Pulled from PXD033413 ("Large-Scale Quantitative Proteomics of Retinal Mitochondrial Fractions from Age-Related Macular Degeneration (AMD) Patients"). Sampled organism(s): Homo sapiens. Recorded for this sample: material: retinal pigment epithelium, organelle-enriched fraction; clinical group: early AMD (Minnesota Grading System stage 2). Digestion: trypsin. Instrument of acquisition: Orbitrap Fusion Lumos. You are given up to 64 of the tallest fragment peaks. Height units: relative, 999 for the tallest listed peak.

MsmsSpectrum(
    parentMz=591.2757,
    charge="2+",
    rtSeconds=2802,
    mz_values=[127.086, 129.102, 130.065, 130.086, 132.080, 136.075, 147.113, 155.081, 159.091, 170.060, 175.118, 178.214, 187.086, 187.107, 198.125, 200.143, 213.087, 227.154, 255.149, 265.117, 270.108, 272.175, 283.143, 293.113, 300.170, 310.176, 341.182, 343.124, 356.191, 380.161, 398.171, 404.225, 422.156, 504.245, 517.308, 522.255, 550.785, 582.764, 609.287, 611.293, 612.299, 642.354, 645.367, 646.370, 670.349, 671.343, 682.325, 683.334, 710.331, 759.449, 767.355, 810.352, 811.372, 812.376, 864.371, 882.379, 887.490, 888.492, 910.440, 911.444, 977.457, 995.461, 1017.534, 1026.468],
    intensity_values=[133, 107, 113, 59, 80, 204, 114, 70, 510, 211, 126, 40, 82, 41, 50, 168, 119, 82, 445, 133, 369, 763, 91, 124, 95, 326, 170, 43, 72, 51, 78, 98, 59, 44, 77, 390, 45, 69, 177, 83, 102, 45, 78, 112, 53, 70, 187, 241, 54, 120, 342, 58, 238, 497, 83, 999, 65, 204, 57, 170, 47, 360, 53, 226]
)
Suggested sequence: WLDGTSPDYK, probability 99%
Elemental formula: C54H76N12O18 | Calculated mass: 1180.5401 Da | Mass error: -2.7 ppm | Explained intensity: 46% | Backbone bonds with an ion: 8 of 9 | Protein's organism: Homo sapiens | Precursor neutral mass: 1180.537 Da | Residues whose order the peaks leave open: P7-D8
Peaks accounted for: 147.113 -> y1, 310.176 -> y2, 522.255 -> y4, 609.287 -> y5, 710.331 -> y6, 767.355 -> y7, 882.379 -> y8, 995.461 -> y9, 300.170 -> b2, 129.102 -> y1-H2O, 130.086 -> y1-NH3, 504.245 -> y4-H2O, 864.371 -> y8-H2O, 977.457 -> y9-H2O, 272.175 -> a2, 582.764 -> prec-NH3 2+, 213.087 -> internal PD, 136.075 -> immonium Y, 159.091 -> immonium W
Looks chimeric with: YEELQITAGR [z=2] - 175.118 -> y1, 293.113 -> b2, 404.225 -> y4, 422.156 -> b3, 517.308 -> y5, 645.367 -> y6, 887.490 -> y8